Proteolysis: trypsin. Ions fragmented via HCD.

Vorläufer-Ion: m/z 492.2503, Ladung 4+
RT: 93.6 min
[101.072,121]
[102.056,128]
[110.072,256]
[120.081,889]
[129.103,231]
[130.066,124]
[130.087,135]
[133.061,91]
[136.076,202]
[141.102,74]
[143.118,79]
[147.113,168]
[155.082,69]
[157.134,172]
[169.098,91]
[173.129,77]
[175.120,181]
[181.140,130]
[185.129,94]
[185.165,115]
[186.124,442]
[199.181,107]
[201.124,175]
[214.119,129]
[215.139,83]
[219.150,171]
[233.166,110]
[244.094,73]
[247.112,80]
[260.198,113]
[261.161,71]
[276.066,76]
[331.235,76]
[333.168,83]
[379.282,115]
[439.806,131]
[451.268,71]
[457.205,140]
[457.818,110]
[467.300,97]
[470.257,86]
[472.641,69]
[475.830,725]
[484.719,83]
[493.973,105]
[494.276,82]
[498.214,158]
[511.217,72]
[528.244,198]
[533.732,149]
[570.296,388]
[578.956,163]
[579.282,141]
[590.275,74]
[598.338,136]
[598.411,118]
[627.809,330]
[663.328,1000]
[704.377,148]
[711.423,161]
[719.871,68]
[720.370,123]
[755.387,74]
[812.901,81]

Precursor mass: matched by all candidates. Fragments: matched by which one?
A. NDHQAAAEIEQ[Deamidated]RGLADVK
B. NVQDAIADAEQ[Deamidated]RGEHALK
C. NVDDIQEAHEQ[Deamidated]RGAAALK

B
How many b and y ions does each candidate match? 1 for A, 13 for B and 4 for C.

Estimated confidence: near certain
Annotation:
| m/z | ion |
|---|---|
| 663.328 | y12^2 |
| 186.124 | a2 |
| 570.296 | y10^2 |
| 627.809 | y11^2 |
| 110.072 | imm. H |
| 129.103 | y1-H2O |
| 528.244 | b5 |
| 147.113 | y1 |
| 457.205 | b4 |
| 130.087 | y1-NH3 |
| 214.119 | b2 |
| 102.056 | imm. E |
| 101.072 | imm. Q |
| 260.198 | y2 |
| 470.257 | y8^2 |
| 812.901 | y15^2 |
| 331.235 | y3 |
| 755.387 | y14^2 |
| 511.217 | b5-NH3 |
| 451.268 | y4-NH3 |
| 719.871 | y13^2 |